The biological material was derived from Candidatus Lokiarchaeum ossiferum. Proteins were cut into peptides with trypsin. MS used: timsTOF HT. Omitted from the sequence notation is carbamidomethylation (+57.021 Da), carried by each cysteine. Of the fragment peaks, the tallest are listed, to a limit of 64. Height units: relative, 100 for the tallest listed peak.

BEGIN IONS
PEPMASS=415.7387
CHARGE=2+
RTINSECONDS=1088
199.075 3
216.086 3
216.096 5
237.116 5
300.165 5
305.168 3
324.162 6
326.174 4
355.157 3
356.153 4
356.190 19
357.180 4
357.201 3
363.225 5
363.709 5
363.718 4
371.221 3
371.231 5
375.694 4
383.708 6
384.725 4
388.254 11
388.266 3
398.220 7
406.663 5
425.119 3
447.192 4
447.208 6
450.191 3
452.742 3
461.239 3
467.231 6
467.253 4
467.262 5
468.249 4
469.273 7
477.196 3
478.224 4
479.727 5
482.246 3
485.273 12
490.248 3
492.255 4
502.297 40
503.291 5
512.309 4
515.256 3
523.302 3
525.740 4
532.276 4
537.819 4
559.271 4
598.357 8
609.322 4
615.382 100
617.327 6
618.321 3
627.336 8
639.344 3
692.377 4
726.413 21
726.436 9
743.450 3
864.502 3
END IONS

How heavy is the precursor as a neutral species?
829.463 Da, which is the difference m/z − 1.00728 multiplied by 2.

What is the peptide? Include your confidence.
SQINQIK
Confidence: 99%

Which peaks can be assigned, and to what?
216.096 → b2
356.190 → int. QIN
363.709 → y6-17^2
371.231 → y3-17
388.254 → y3
469.273 → int. INQI
485.273 → y4-17
502.297 → y4
598.357 → y5-17
615.382 → y5
726.413 → y6-17

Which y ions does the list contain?
y3, y4 and y5.

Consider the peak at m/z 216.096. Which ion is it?
What appears at m/z 216.096 is b2, namely the first 2 residues (SQ), charge 1+.

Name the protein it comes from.
MalT-like TPR region domain-containing protein (NEF87_001244, A0ABY6HQV6), residues 482 to 488.

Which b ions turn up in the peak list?
b2.